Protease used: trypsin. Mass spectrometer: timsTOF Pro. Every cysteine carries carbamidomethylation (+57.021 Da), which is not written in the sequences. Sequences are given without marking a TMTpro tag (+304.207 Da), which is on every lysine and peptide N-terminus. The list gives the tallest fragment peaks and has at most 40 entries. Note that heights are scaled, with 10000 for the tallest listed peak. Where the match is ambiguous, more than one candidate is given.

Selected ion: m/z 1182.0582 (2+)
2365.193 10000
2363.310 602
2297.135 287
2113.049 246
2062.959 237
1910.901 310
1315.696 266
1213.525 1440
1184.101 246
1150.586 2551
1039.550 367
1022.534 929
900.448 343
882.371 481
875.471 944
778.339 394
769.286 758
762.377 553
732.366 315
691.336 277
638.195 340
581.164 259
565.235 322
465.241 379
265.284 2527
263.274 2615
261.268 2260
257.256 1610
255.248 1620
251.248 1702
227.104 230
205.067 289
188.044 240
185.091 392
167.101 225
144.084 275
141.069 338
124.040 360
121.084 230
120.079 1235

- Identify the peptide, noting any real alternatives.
  CPEALFQPSFLGM[+15.9949]ESCGI - confident, 99%

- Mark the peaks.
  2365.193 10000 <n/a>
2363.310 602 <n/a>
2297.135 287 <n/a>
2113.049 246 <n/a>
2062.959 237 <n/a>
1910.901 310 <b_14-NH3>
1315.696 266 <n/a>
1213.525 1440 <y_11>
1184.101 246 <n/a>
1150.586 2551 <b_7>
1039.550 367 <n/a>
1022.534 929 <b_6>
900.448 343 <n/a>
882.371 481 <y_8>
875.471 944 <b_5>
778.339 394 <n/a>
769.286 758 <y_7>
762.377 553 <b_4>
732.366 315 <n/a>
691.336 277 <b_3>
638.195 340 <n/a>
581.164 259 <n/a>
565.235 322 <y_5>
465.241 379 <b_1>
265.284 2527 <n/a>
263.274 2615 <n/a>
261.268 2260 <n/a>
257.256 1610 <n/a>
255.248 1620 <n/a>
251.248 1702 <n/a>
227.104 230 <n/a>
205.067 289 <n/a>
188.044 240 <n/a>
185.091 392 <n/a>
167.101 225 <n/a>
144.084 275 <n/a>
141.069 338 <n/a>
124.040 360 <n/a>
121.084 230 <imm F iso1>
120.079 1235 <imm F>

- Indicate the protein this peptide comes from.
  Actin, cytoplasmic 1 (ACTB, P48975), residues 257 to 274 (other genes whose proteins hold it: 3).

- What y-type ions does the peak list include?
  y5, y7, y8 and y11.

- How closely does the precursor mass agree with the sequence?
  The expected m/z is 1182.0557, making the error +2.1 ppm.

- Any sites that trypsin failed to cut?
  Count: 0.